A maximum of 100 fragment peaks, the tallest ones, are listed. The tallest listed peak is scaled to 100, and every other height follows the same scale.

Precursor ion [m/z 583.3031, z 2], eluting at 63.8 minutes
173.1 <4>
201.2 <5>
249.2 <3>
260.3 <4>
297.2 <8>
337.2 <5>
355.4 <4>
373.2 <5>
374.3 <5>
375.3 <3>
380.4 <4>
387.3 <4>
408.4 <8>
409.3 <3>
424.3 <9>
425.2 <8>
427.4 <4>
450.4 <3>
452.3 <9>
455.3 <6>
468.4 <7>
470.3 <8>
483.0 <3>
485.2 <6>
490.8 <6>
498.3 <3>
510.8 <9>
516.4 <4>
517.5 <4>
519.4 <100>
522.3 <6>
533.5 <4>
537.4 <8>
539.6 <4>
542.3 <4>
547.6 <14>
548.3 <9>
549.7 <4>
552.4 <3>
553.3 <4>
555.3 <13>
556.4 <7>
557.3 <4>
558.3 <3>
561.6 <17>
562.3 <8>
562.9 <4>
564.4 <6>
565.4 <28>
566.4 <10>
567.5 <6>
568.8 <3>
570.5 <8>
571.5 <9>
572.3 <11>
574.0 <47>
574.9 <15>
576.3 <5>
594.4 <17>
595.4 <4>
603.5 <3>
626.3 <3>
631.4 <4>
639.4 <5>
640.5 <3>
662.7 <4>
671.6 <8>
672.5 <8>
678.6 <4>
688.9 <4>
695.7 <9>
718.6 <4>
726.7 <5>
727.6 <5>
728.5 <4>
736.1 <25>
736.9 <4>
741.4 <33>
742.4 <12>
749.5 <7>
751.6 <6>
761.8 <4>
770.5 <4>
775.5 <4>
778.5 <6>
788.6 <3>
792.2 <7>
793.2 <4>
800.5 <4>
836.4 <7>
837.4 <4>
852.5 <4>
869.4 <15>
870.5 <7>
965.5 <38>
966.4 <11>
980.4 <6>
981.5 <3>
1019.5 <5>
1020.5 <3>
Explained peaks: y2 (260.3); y3 (374.3); y4 (537.4); y5 (594.4); y6 (741.4); y7 (869.4); y10(2+) (548.3); b4 (297.2); b5 (425.2); b6 (572.3); b10 (1019.5); y7-NH3 (852.5); b6-NH3 (555.3); y9(2+) or y4-H2O (519.4); p-H2O(2+) (574.0); y5 isotope (595.4); y6 isotope (742.4); y7 isotope (870.5)
Potential peptides:
* AGPAQFGYNLK [near certain, 99%]
Modifications: none; Calculated mass: 1164.5928 Da; Error: -1.0 ppm; Bonds covered: 8 of 10; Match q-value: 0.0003; Protein: HECT-type E3 ubiquitin transferase (CGI_10009575, K1QLK6); Location: 2694-2704; Protein's organism: Magallana gigas; Precursor neutral mass: 1164.592 Da; Order taken from the database: G2-A4

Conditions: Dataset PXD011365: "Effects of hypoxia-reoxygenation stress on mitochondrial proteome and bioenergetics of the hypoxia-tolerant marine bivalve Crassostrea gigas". Sample source (organism): Magallana gigas. Recorded for this sample: material: gill mitochondria; extract: phosphoprotein-enriched mitochondrial proteins. Digestion protease: trypsin. The method of fragmentation was CID. Fragment m/z values are accurate only to about 0.5.